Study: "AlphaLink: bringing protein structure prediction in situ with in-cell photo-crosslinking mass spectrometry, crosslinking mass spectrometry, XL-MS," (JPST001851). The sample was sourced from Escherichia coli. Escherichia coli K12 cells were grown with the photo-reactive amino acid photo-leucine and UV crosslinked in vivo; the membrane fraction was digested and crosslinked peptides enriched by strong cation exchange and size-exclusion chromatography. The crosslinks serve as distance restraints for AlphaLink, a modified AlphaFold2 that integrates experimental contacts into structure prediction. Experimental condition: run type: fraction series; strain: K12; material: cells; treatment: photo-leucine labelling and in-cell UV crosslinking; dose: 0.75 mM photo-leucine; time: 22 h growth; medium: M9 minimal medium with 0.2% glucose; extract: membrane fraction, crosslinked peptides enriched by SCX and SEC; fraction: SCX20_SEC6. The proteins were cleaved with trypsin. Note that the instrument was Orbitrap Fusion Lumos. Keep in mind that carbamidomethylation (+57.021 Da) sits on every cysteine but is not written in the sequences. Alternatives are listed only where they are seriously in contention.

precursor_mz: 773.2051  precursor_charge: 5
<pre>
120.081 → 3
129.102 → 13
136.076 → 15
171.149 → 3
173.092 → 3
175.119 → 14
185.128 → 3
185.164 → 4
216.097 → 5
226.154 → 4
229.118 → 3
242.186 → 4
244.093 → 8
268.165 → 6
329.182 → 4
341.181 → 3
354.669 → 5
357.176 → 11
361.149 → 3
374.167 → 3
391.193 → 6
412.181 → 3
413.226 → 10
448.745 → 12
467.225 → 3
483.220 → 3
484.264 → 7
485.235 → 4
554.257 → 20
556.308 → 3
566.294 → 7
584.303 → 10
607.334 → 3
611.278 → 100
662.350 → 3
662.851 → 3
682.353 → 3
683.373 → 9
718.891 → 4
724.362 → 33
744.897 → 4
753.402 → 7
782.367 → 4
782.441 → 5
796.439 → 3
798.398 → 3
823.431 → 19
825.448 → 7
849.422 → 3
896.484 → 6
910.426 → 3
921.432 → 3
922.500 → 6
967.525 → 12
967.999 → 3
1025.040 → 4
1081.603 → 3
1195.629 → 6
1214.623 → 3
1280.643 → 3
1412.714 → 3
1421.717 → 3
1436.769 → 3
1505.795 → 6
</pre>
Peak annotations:
y1 175.119
y3 391.193
y4 554.257
y5 611.278
y6 724.362
y7 823.431
y8 922.500
y12 1280.643
y14 1505.795
y14^2+ 753.402
y18^2+ 967.999
b2 173.092
b8 825.448
b8^2+ 413.226
b9 896.484
b9^2+ 448.745
b10 967.525
b10^2+ 484.264
b12 1195.629
b13^2+ 662.350
b14 1436.769
b14^2+ 718.891
y3-NH3 374.167
b3-H2O 268.165
b27-NH3^2+ 1412.714
int AL 185.128
int SQ 216.097
int KP 226.154
int LD 229.118
int LK 242.186
int DQ 244.093
int SQL 329.182
int DPK 341.181
int LDQ 357.176
int PEGQ 412.181
int PEGQA 483.220
int PKDGS 485.235
int PKDGSV 584.303
imm(Y) 136.076
b13^2+ isotope 662.851
First choice: ATLKPEGQAALDQLYSQLSNLDPKDGSVVVLGYTDR
Confidence in the match: 0.99
Elemental formula: C169H273N45O58
Error: +2.5 ppm
Taxon: Escherichia coli
Precursor neutral mass: 3860.989 Da